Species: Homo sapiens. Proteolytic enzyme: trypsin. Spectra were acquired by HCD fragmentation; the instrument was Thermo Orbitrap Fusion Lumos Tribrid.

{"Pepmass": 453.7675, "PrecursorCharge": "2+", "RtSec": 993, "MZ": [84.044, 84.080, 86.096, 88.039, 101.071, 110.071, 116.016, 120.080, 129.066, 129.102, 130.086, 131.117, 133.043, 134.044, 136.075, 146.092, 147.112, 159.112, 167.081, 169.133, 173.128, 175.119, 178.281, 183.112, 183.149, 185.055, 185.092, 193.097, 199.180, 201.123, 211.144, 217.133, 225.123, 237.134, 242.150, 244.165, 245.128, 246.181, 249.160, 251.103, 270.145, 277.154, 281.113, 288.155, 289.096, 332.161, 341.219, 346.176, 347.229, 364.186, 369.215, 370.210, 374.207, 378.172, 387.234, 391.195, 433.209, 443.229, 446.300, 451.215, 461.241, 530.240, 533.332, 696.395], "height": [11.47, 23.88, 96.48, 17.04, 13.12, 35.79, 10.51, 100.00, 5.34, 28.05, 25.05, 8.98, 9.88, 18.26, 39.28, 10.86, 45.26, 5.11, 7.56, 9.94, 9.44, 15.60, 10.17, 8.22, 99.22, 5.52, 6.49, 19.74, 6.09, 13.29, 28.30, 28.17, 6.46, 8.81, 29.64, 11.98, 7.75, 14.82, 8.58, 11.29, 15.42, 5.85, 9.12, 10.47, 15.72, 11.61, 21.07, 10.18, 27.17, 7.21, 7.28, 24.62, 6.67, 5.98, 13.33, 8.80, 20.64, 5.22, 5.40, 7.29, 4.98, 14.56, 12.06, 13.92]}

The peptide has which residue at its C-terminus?
K, lysine.

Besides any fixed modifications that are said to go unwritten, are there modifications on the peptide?
No, none to report.

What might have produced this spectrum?
PLYSVTVK
How sure: secure, 99%
Not ruled out: -

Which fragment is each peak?
y1 = 147.112, y2 = 246.181, y3 = 347.229, y4 = 446.300, y5 = 533.332, y6 = 696.395, b2 = 211.144, b3 = 374.207, b4 = 461.241, y1-H2O = 129.102, y1-NH3 = 130.086, b4-H2O = 443.229, a2 = 183.149, internal SVT-H2O = 270.145, internal SVT = 288.155, internal LYS-H2O = 346.176, internal LYS = 364.186, immonium K-NH3 = 84.080, immonium L/I = 86.096, immonium Y = 136.075

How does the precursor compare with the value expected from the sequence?
m/z (calc) = 453.7684; error = -2.0 ppm.